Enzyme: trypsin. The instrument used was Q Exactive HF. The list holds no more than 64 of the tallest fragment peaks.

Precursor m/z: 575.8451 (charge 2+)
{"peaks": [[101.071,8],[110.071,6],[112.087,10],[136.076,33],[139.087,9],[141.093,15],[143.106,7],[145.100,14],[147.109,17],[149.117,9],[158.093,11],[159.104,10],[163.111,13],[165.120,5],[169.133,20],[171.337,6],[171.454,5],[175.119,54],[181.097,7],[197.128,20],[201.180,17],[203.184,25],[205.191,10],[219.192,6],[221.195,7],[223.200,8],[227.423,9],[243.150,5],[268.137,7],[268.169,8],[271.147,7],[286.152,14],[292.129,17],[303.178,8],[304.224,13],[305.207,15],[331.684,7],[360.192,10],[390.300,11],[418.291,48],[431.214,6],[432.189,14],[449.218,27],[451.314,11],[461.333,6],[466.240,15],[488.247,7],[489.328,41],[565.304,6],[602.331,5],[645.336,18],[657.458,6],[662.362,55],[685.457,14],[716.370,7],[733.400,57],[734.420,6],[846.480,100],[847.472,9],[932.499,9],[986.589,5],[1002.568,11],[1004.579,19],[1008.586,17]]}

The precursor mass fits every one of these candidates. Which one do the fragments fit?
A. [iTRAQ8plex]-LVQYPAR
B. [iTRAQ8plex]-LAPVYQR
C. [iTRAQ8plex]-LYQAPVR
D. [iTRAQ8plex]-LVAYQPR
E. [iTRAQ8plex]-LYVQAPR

Result: B, [iTRAQ8plex]-LAPVYQR. The number of matched b and y ions is 3 for A, 10 for B, 3 for C, 3 for D and 3 for E.

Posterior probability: 0.99
Labelled peaks: 733.40 [y6+], 662.36 [y5+], 175.12 [y1+], 418.29 [b1+], 489.33 [b2+], 136.08 [immonium Y], 449.22 [y3-NH3+], 169.13 [int(PV-CO)], 197.13 [int(PV)], 645.34 [y5-NH3+], 292.13 [int(YQ)], 466.24 [y3+], 286.15 [y2-NH3+], 685.46 [b4+], 390.30 [a1+], 158.09 [y1-NH3+], 360.19 [int(PVY)], 112.09 [immonium R-NH3], 101.07 [immonium Q], 303.18 [y2+], 331.68 [y5++], 488.25 [int(PVYQ)], 716.37 [y6-NH3+], 565.30 [y4+], 657.46 [a4+], 461.33 [a2+]